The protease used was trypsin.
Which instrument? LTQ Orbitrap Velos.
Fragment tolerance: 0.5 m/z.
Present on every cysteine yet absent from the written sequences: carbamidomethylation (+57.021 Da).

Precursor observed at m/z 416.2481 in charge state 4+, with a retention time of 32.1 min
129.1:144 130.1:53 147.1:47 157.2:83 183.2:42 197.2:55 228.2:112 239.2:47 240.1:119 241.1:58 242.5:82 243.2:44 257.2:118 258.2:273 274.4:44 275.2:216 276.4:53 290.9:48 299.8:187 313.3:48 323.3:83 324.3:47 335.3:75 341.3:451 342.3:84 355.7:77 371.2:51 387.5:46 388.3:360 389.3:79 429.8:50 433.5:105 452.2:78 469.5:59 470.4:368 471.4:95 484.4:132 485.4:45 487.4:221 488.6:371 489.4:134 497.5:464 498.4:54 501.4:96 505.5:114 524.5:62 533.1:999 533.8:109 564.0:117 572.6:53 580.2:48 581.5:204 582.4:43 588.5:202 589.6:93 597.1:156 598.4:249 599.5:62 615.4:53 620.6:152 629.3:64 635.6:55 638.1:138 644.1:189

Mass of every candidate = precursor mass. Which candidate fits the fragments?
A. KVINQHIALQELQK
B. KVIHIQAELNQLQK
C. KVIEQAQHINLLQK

Chosen: C (KVIEQAQHINLLQK). Match counts for b and y ions: 10 for A, 10 for B and 21 for C.

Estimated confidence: very high, 99%
Peaks accounted for:
147.1  y1 +K
275.2  y2 +Q
388.3  y3 +L
501.4  y4 +L
615.4  y5 +N
433.5  y7²⁺ +HI
497.5  y8²⁺ +Q
533.1  y9²⁺ +A
597.1  y10²⁺ +Q
228.2  b2 +KV
341.3  b3 +I
470.4  b4 +E
598.4  b5 +Q
299.8  b5²⁺
335.3  b6²⁺ +A
581.5  b10²⁺
638.1  b11²⁺ +L
257.2  y2-H2O
258.2  y2-NH3
371.2  y3-NH3
484.4  y4-NH3
323.3  b3-H2O
313.3  a3
389.3  y3 M+1
471.4  b4 M+1
485.4  y4-NH3 M+1
599.5  b5 M+1